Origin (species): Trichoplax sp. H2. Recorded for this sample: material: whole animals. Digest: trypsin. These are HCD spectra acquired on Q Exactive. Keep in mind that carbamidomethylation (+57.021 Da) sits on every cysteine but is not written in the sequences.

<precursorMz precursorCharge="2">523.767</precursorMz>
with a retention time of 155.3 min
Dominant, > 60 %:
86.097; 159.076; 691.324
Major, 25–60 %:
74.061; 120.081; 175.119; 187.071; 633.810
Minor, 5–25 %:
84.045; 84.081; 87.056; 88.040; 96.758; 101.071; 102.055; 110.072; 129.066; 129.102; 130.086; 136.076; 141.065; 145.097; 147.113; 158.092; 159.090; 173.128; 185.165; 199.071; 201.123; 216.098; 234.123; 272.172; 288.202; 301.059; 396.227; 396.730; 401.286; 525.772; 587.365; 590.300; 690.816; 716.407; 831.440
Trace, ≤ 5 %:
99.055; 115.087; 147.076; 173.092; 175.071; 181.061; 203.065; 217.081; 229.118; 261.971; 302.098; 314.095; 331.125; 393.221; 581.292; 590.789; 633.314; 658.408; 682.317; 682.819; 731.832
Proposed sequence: TNDEWIIR [0.99]
Molecular formula: C46H71N13O15; Calculated mass: 1045.5193 Da; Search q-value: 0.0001; Observed mass: 1045.519 Da
Peak labels: a(1) (74.061) | imm E-H2O (84.045) | imm L/I (86.097) | imm N (87.056) | imm D (88.040) | imm E (102.055) | y(1)-NH3 (158.092) | imm W (159.090) | y(1) (175.119) | b(2)-NH3 (199.071) | b(2) (216.098) | y(2) (288.202) | b(3)-NH3 (314.095) | b(3) (331.125) | y(3) (401.286) | y(4) (587.365) | y(5) (716.407) | y(6) (831.440)